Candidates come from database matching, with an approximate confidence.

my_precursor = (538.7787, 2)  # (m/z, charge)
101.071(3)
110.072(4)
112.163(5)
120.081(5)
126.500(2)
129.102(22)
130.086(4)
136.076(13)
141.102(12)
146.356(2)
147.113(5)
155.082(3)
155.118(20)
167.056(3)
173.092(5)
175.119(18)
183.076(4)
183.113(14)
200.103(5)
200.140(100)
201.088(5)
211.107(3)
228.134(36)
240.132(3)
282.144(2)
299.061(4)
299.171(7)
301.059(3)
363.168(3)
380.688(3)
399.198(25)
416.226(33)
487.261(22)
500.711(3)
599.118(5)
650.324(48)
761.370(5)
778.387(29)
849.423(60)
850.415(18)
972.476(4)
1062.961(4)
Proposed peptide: NIAQYAPGSR [99%]
Mods: none
Calculated mass: 1075.5411 Da
Mass error: +1.7 ppm
Bond coverage: 6 of 9
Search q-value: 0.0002
Protein: ornithine decarboxylase (TPE_1508, S6A023)
Position in protein: 127-136
What each peak is: 101.071 imm Q; 136.076 imm Y; 155.082 int. PG; 175.119 y1+; 200.103 int. AQ; 200.140 a2+; 211.107 b2-NH3+; 228.134 b2+; 282.144 b3-NH3+; 299.171 b3+; 363.168 int. AQY; 380.688 y7-H2O++; 399.198 y4-NH3+; 416.226 y4+; 487.261 y5+; 650.324 y6+; 778.387 y7+; 849.423 y8+

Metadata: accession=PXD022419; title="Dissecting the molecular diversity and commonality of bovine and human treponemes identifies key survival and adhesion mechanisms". The peptides come from proteins digested with trypsin. Tandem mass spectra were obtained on Q Exactive.